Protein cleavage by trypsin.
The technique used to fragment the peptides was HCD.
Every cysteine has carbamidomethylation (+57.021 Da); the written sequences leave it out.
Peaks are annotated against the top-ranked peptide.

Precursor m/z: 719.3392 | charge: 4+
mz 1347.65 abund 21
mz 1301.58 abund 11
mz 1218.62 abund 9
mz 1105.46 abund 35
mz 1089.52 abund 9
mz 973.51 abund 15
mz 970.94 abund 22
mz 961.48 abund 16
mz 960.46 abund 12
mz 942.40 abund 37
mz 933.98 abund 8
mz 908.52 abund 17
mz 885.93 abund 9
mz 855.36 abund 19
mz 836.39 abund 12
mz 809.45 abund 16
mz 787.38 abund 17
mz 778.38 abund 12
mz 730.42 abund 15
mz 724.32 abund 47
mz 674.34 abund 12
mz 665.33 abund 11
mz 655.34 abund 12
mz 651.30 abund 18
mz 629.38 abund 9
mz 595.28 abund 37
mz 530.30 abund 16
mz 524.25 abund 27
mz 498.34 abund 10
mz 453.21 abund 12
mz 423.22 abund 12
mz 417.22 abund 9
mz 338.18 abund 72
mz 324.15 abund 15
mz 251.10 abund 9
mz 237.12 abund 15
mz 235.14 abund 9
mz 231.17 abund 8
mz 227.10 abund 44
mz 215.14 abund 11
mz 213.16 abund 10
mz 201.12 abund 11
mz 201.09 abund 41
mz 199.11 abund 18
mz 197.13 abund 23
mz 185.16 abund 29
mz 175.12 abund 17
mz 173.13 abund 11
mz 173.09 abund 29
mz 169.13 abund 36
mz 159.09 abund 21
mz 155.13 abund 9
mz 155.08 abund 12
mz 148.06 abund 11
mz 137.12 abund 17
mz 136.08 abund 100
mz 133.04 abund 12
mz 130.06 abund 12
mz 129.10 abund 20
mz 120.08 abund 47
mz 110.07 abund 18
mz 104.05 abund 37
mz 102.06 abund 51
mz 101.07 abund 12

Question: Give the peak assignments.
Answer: E immonium at 102.06, M immonium at 104.05, Y immonium at 136.08, int. GP at 155.08, int. PV-28 at 169.13, a2 at 173.09, int. LS-28 at 173.13, y1 at 175.12, int. PV at 197.13, int. EP-28 at 199.11, b2 at 201.09, int. LS at 201.12, int. EP at 227.10, int. SY at 251.10, int. PEP at 324.15, y2 at 338.18, int. PEPV at 423.22, y3 at 453.21, y4 at 524.25, y5 at 595.28, y11^2 at 651.30, y6 at 724.32, b15-18^2 at 778.38, b15^2 at 787.38, y7 at 855.36, y8 at 942.40, b9 at 973.51, y9 at 1105.46, b12 at 1218.62, y11 at 1301.58, b13 at 1347.65

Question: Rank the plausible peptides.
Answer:
- AELSYRGPVSGTEPEPVYSMEAADYR (confident)

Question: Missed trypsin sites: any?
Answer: 1 left uncut: after R6.

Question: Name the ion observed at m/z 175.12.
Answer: mz=175.12; ion=y1; description=the last residue (R), charge 1+

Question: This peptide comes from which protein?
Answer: Src substrate cortactin (CTTN, Q14247), residues 429 to 454.

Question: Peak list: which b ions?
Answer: b2, b9, b12, b13 and b15.